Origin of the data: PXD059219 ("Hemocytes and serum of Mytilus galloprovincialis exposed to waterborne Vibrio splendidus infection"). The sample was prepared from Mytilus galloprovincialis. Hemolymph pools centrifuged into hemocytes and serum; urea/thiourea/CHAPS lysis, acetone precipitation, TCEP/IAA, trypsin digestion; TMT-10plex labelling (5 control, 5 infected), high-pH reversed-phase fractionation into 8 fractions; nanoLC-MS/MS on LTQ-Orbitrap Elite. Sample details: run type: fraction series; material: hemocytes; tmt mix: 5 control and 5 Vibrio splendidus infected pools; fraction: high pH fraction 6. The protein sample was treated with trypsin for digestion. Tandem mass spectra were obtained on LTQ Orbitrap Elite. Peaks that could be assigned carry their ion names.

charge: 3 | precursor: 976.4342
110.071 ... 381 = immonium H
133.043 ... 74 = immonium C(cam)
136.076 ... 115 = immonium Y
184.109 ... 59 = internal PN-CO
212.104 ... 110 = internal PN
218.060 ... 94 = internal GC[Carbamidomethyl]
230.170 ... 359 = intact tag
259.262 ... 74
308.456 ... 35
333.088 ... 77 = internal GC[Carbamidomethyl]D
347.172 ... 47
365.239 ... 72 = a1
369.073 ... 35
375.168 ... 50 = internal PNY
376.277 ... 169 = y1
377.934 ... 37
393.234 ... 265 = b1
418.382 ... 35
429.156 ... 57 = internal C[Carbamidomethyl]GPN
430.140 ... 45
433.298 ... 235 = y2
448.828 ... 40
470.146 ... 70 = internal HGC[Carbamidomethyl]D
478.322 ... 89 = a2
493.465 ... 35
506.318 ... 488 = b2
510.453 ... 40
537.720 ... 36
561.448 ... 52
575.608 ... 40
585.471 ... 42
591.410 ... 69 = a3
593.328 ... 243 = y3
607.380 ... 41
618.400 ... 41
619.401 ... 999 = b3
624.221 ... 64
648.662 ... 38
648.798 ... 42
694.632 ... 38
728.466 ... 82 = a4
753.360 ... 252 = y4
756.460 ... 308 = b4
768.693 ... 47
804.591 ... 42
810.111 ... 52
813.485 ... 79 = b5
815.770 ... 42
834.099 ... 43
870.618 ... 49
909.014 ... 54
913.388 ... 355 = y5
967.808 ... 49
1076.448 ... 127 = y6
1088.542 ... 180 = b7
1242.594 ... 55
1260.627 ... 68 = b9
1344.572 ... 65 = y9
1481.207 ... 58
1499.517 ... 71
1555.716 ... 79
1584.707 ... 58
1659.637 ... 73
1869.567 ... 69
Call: [TMT6plex]-YLLHGC[Carbamidomethyl]DATYC[Carbamidomethyl]GPNYC[Carbamidomethyl]C[Carbamidomethyl]C[Carbamidomethyl]GK[TMT6plex], very high
Mass error: +2.5 ppm; Share of listed intensity explained: 77%; Backbone bonds with an ion: 14 of 19; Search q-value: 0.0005; Taxon: Mytilus galloprovincialis; Observed mass: 2926.281 Da; Residues the ladder does not order: C6-D7, A8-T9, Y10-C11, G12-N14